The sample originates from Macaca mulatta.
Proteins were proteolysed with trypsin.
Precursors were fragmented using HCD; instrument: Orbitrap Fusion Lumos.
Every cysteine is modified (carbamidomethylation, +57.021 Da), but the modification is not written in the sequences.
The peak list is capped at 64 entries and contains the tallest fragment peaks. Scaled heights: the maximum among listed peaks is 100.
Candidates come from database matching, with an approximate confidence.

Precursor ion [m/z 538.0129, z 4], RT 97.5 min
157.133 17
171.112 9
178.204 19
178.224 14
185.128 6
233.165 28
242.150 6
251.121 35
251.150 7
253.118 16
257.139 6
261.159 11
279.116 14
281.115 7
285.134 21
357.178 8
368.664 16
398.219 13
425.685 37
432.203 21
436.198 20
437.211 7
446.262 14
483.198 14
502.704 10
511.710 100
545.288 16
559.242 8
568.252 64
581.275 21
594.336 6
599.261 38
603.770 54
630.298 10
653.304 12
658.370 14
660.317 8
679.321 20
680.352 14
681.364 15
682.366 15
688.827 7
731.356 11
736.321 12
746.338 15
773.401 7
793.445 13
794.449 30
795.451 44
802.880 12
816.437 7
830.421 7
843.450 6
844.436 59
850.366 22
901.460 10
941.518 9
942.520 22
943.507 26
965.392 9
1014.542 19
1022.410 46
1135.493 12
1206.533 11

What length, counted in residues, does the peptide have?
19 residues long.

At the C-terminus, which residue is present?
The residue is arginine (R).

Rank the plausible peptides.
IFFHLN(+0.98)AVALGDGGHYTCR (0.99)

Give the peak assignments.
436.198 -> y3; 599.261 -> y4; 736.321 -> y5; 368.664 -> y5 2+; 850.366 -> y7; 425.685 -> y7 2+; 965.392 -> y8; 483.198 -> y8 2+; 1022.410 -> y9; 511.710 -> y9 2+; 1135.493 -> y10; 568.252 -> y10 2+; 1206.533 -> y11; 603.770 -> y11 2+; 653.304 -> y12 2+; 688.827 -> y13 2+; 746.338 -> y14 2+; 802.880 -> y15 2+; 581.275 -> y16 3+; 630.298 -> y17 3+; 679.321 -> y18 3+; 261.159 -> b2; 545.288 -> b4; 658.370 -> b5; 773.401 -> b6; 844.436 -> b7; 943.507 -> b8; 1014.542 -> b9; 502.704 -> y9-H2O 2+; 559.242 -> y10-H2O 2+; 233.165 -> a2; 816.437 -> a7; 157.133 -> internal AL-CO; 171.112 -> internal AV; 185.128 -> internal AL; 242.150 -> internal AVA; 251.150 -> internal HL; 257.139 -> internal FH-CO; 285.134 -> internal FH; 357.178 -> internal N(+0.98)AVA; 398.219 -> internal FHL; 432.203 -> internal FFH

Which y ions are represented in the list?
y3, y4, y5, y7, y8, y9, y10, y11, y12, y13, y14, y15, y16, y17 and y18.

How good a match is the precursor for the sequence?
With a calculated m/z of 538.0125, the error comes to +0.7 ppm.

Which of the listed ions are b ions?
b2, b4, b5, b6, b7, b8 and b9.

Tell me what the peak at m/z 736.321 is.
Assignment for m/z 736.321: y5, i.e. the last 5 residues (HYTCR), charge 1+.